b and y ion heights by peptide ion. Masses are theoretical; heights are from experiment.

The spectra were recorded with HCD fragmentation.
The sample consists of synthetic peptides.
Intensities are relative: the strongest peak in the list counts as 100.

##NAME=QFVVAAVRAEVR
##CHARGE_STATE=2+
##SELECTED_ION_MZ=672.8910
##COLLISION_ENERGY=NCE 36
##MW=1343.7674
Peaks
175.119 (100) [y1];
274.187 (82) [y2];
276.134 (34) [b2];
375.203 (23) [b3];
474.267 (12) [y4];
474.271 (12) [b4];
608.862 (5) [y11^2];
729.437 (5) [y6];
800.474 (5) [y7];
871.511 (12) [y8];
871.515 (12) [b8];
970.579 (15) [y9];
1069.648 (5) [y10];
1071.595 (49) [b10];
1170.663 (10) [b11]
$$$$

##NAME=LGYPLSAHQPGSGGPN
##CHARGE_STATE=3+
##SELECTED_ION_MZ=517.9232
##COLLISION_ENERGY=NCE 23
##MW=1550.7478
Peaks
171.113 (15) [b2];
230.114 (75) [y2];
287.135 (16) [y3];
334.176 (41) [b3];
461.212 (9) [y10^2];
585.263 (16) [y7];
609.797 (85) [y13^2];
661.828 (100) [b14^2];
691.328 (11) [y14^2];
713.321 (9) [y8];
719.839 (12) [y15^2]
$$$$

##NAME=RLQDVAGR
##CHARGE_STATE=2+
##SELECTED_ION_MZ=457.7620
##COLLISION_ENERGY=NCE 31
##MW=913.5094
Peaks
175.119 (30) [y1];
232.140 (3) [y2];
257.143 (1) [b4^2];
270.192 (3) [b2];
303.178 (5) [y3];
306.677 (2) [b5^2];
342.195 (1) [b6^2];
398.251 (5) [b3];
402.246 (100) [y4];
513.278 (96) [b4];
517.273 (8) [y5];
612.346 (18) [b5];
645.331 (15) [y6];
683.383 (20) [b6];
740.405 (20) [b7];
758.416 (31) [y7]
$$$$

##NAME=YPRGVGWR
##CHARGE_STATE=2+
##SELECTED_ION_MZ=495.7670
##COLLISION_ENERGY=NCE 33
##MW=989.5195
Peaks
175.119 (100) [y1];
261.123 (8) [b2];
361.198 (4) [y2];
365.709 (30) [y6^2];
408.711 (5) [b7^2];
414.235 (42) [y7^2];
417.224 (16) [b3];
418.220 (16) [y3];
474.246 (8) [b4];
517.288 (6) [y4];
573.314 (11) [b5];
574.310 (78) [y5];
630.336 (29) [b6];
730.411 (3) [y6];
816.415 (39) [b7];
827.464 (2) [y7]
$$$$

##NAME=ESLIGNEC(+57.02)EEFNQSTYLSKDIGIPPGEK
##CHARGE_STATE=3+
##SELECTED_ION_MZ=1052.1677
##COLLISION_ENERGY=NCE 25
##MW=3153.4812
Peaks
217.082 (4) [b2];
330.166 (49) [b3];
443.250 (8) [b4];
500.271 (5) [b5];
527.282 (100) [y5];
923.981 (8) [y17^2];
997.515 (8) [y18^2];
1062.036 (16) [y19^2];
1206.573 (25) [y21^2];
1328.116 (15) [y23^2];
1356.626 (65) [y24^2];
1413.169 (16) [y25^2]
$$$$

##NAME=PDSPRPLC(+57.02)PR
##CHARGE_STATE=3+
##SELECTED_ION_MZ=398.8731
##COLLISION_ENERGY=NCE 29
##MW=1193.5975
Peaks
175.119 (3) [y1];
213.087 (7) [b2];
272.172 (3) [y2];
277.140 (1) [b5^2];
300.119 (2) [b3];
321.673 (2) [y5^2];
399.724 (2) [y6^2];
432.202 (2) [y3];
448.250 (13) [y7^2];
491.766 (84) [y8^2];
545.286 (1) [y4];
549.280 (100) [y9^2];
642.339 (19) [y5];
650.326 (1) [b6]
$$$$

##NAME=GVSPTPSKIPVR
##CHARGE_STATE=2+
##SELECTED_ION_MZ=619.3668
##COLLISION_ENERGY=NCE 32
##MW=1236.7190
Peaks
157.097 (29) [b2];
175.119 (13) [y1];
244.129 (12) [b3];
341.182 (2) [b4];
350.229 (1) [y6^2];
371.240 (23) [y3];
398.756 (65) [y7^2];
442.230 (3) [b5];
449.279 (15) [y8^2];
484.324 (10) [y4];
497.806 (34) [y9^2];
532.311 (11) [b11^2];
541.322 (71) [y10^2];
590.856 (1) [y11^2];
612.419 (7) [y5];
699.451 (9) [y6];
796.504 (100) [y7];
867.493 (5) [b9];
897.552 (16) [y8];
994.604 (39) [y9];
1063.615 (2) [b11];
1081.636 (12) [y10]
$$$$

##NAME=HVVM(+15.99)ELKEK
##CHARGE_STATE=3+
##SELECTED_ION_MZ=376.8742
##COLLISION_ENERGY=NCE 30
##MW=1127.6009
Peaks
147.113 (100) [y1];
237.135 (54) [b2];
242.123 (6) [b4^2];
259.171 (29) [y4^2];
276.155 (19) [y2];
306.644 (4) [b5^2];
336.203 (69) [b3];
363.186 (20) [b6^2];
404.250 (36) [y3];
446.744 (6) [y7^2];
483.238 (22) [b4];
517.334 (19) [y4];
612.281 (25) [b5];
646.377 (18) [y5]
$$$$

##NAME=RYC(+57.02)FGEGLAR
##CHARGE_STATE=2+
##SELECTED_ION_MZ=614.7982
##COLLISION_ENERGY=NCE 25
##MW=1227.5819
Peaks
175.119 (83) [y1];
320.172 (4) [b2];
416.262 (100) [y4];
435.682 (13) [b7^2];
480.202 (5) [b3];
492.224 (6) [b8^2];
627.271 (8) [b4];
749.394 (8) [y7];
813.335 (82) [b6];
870.356 (28) [b7];
983.440 (35) [b8];
1054.477 (63) [b9];
1072.488 (43) [y9]
$$$$

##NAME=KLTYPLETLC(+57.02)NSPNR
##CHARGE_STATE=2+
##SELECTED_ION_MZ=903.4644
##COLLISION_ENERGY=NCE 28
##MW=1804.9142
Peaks
175.119 (2) [y1];
242.186 (7) [b2];
343.234 (9) [b3];
386.215 (5) [y3];
473.247 (4) [y4];
506.297 (32) [b4];
587.290 (2) [y5];
650.819 (19) [y11^2];
716.434 (2) [b6];
732.351 (7) [y12^2];
747.320 (10) [y6];
845.477 (4) [b7];
860.404 (8) [y7];
961.452 (17) [y8];
1090.495 (11) [y9];
1203.579 (6) [y10];
1300.631 (100) [y11];
1463.695 (13) [y12];
1564.742 (14) [y13];
1677.827 (2) [y14]
$$$$

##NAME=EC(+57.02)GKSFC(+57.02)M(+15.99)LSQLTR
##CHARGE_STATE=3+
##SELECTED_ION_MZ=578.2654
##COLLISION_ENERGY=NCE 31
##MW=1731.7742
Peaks
175.119 (14) [y1];
276.167 (13) [y2];
290.081 (5) [b2];
302.674 (2) [y5^2];
359.216 (1) [y6^2];
389.251 (19) [y3];
432.734 (2) [y7^2];
435.168 (1) [b7^2];
508.685 (2) [b8^2];
512.749 (5) [y8^2];
517.309 (40) [y4];
562.229 (1) [b5];
604.341 (100) [y5];
693.847 (3) [y11^2];
717.425 (35) [y6];
722.358 (27) [y12^2];
864.461 (9) [y7];
1024.491 (3) [y8];
1171.560 (1) [y9];
1258.592 (2) [y10]
$$$$

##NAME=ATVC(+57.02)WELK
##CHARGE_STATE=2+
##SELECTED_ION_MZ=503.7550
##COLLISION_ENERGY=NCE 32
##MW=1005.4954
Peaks
147.113 (17) [y1];
173.092 (28) [b2];
260.197 (21) [y2];
368.178 (6) [y5^2];
389.239 (10) [y3];
417.713 (9) [y6^2];
468.236 (2) [y7^2];
575.319 (36) [y4];
735.349 (100) [y5];
834.418 (71) [y6];
935.466 (10) [y7]
$$$$